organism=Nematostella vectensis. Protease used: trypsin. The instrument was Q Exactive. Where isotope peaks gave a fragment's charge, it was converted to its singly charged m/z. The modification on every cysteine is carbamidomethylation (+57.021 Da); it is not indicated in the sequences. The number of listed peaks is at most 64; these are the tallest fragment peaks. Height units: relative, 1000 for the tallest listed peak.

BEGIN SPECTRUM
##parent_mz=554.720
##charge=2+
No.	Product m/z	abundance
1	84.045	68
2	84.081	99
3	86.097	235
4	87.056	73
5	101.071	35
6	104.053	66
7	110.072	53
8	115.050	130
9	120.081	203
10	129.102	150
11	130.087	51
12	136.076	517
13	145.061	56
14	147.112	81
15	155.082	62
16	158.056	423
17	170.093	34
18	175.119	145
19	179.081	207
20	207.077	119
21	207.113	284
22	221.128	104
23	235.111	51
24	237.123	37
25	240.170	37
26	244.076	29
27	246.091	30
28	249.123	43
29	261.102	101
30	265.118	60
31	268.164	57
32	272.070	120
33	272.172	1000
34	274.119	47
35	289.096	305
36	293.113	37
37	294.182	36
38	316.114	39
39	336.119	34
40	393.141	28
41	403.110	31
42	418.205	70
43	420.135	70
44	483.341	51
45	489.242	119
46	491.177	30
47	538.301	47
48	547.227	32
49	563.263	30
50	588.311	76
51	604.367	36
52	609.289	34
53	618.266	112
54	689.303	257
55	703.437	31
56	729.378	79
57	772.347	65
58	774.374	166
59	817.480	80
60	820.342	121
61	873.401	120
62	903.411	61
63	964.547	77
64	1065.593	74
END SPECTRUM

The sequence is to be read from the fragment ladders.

The precursor has m/z 554.720 and charge 2+, which gives a neutral mass of 1107.425 Da.

Reading from the C-terminal end, the y series starts at water plus a proton (19.018):
y1 175.119: +156.101 = R
y2 272.172: +97.053 = P
y4 547.227: +275.055 = a gap consistent with C(+57.02) + D
y5 618.266: +71.039 = A
y6 689.303: +71.037 = A
y7 820.342: +131.039 = M
MH+ exceeds the last y ion by 288.09, corresponding to a gap consistent with C(+57.02) + Q

The b-ion series, read from the N-terminus, with a start of 1.007 (one proton):
b1 158.056: +157.049 = N with the terminal +43.01
b2 289.096: +131.040 = M
b3 420.135: +131.039 = M
b4 491.177: +71.042 = A

These singly charged ions give only part of the sequence: (carb)-NMMAA[gap 275.055]PR.

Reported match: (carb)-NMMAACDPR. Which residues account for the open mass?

The gap of 275.055 is C(cam)D, calculated 275.058.
Its calculated mass is 1107.426 Da, and the precursor gives 1107.425.

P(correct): 85%
Peak labels: 175.12 (y1 +R) | 272.17 (y2 +P) | 547.23 (y4 +CD) | 274.12 (y4(2+)) | 618.27 (y5 +A) | 689.30 (y6 +A) | 820.34 (y7 +M) | 158.06 (b1 +(carb)-N) | 289.10 (b2 +M) | 420.14 (b3 +M) | 491.18 (b4 +A) | 272.07 (b2-NH3) | 403.11 (b3-NH3) | 261.10 (a2) | 87.06 (Imm-N) | 104.05 (Imm-M)